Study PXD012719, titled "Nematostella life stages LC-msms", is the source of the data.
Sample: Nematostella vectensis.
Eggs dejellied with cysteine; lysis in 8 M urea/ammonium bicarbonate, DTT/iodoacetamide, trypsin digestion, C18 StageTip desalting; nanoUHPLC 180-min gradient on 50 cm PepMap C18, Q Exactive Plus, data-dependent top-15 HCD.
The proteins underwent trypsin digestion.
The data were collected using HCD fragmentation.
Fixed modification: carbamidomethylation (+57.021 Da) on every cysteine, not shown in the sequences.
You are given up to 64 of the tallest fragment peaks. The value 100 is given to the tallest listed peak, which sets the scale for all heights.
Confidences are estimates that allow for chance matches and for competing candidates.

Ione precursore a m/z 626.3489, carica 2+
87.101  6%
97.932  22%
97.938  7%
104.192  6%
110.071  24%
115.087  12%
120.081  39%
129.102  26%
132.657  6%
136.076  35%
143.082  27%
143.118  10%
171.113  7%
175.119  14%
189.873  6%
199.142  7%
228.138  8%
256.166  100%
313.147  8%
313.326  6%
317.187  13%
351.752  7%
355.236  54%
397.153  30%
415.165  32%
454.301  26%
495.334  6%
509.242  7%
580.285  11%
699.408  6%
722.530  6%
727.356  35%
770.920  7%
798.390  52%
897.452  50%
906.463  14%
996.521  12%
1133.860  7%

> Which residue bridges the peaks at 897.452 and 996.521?
That is a gap of 99.069, so it matches valine (V) (residue mass 99.068).

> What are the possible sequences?
1) [Carbamyl]-VIVVAFANYGR, probability 90%

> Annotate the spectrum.
y1 175.119, y4 509.242, y5 580.285, y6 727.356, y7 798.390, y8 897.452, y9 996.521, b1 143.082, b2 256.166, b3 355.236, b4 454.301, a1 115.087, int(VA-CO) 143.118, int(VA) 171.113, int(VV) 199.142, F immonium 120.081, Y immonium 136.076